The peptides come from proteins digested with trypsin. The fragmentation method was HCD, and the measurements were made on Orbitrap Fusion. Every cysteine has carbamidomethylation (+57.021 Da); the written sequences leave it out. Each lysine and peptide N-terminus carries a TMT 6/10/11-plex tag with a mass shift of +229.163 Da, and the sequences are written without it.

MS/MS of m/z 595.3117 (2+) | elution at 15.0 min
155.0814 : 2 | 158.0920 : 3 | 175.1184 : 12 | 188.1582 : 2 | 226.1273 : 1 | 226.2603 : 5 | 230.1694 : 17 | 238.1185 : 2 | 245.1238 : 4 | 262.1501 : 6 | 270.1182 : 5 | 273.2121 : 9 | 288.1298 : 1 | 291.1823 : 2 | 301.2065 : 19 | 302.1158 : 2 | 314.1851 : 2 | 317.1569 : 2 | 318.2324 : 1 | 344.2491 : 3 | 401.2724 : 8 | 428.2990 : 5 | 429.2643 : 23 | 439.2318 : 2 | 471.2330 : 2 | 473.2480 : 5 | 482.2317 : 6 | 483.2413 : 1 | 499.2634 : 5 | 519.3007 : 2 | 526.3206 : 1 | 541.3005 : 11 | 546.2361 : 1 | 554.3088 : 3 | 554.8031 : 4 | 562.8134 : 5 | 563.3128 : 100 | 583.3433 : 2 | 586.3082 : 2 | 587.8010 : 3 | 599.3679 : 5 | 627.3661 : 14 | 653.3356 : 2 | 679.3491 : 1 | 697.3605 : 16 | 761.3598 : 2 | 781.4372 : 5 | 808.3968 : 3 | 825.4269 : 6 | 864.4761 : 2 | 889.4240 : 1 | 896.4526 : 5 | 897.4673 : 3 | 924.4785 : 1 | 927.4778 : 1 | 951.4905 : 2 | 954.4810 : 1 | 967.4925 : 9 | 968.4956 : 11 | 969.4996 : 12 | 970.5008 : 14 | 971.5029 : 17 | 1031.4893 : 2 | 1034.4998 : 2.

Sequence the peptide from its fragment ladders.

Neutral precursor mass: 1188.609 Da, from m/z 595.3117 at charge 2+.

y series (read from the C-terminus; start 19.018, water plus a proton):
y1 175.1184: +156.1006 = R
y2 262.1501: +87.0317 = S
y 761.3598: +499.2097 = an open gap
y 889.4240: +128.0642 = Q
From: last y ion; to: whole peptide (MH+); difference: 300.19 = A with the terminal +229.16

b series (read from the N-terminus; start 1.007, a proton):
b1 301.2065: +300.1992 = A with the terminal +229.16
b2 429.2643: +128.0578 = Q
b3 526.3206: +97.0563 = P
b4 627.3661: +101.0455 = T
b6 781.4372: +154.0711 = a gap, perhaps G + P
Step from the last b ion to MH+ less water: 390.17 = an open gap

From b 781.4372, y 262.1501 and the neutral mass: 147.04 = M(+15.99)

Putting the steps together: AQPT[154.0711]M(ox)SR. This is not a full sequence.

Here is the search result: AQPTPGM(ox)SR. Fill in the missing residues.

Gap 154.0711 -> PG (154.074)
The peptide's calculated mass is 1188.612 Da.

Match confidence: 0.99
Annotated peaks:
y1 175.1184
y2 262.1501
y7 761.3598
y8 889.4240
b1 301.2065
b2 429.2643
b3 526.3206
b4 627.3661
b6 781.4372
y1-17 158.0920
y2-17 245.1238
y5-64 499.2634
y5-17 546.2361
y7-64 697.3605
b7-64 864.4761
a1 273.2121
a2 401.2724
a4 599.3679
p-64(2+) 563.3128
p-18(2+) 586.3082
internal PGM(ox) 302.1158
intact tag 230.1694